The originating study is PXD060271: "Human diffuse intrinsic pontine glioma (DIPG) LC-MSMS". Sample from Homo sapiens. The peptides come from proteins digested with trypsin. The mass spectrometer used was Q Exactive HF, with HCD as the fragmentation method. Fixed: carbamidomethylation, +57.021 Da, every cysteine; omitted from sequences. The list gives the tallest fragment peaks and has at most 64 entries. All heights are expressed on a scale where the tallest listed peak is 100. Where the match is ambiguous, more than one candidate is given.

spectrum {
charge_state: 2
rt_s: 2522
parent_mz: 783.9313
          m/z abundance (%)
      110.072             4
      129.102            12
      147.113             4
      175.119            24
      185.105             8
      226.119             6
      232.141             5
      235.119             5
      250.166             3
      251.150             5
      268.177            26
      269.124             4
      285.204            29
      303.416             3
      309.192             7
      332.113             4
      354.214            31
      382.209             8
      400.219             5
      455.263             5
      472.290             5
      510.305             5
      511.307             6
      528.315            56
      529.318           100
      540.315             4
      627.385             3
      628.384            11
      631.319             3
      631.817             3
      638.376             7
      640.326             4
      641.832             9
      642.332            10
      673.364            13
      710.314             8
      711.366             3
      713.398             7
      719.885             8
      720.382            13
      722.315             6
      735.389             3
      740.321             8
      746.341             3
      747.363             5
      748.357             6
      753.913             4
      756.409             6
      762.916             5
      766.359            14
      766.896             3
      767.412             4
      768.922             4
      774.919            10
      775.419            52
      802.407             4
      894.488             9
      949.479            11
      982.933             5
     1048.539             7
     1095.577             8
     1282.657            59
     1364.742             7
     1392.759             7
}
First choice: KRPHVFESNPSIR (prob. 99%)
Precursor error: +3.4 ppm
Share of listed intensity explained: 47%
Bonds covered: 9 of 12
Taxon: Homo sapiens
Assigned peaks:
175.119: y1
472.290: y4
673.364: y6
802.407: y7
949.479: y8
1048.539: y9
1282.657: y11
641.832: y11^2
719.885: y12^2
285.204: b2
894.488: b7
1095.577: b9
640.326: b11^2
1392.759: b12
455.263: y4-NH3
711.366: y12-NH3^2
268.177: b2-NH3
631.319: b11-H2O^2
631.817: b11-NH3^2
1364.742: a12
774.919: parent-H2O^2
775.419: parent-NH3^2
235.119: PH internal
110.072: imm. H
642.332: y11^2+i
720.382: y12^2+i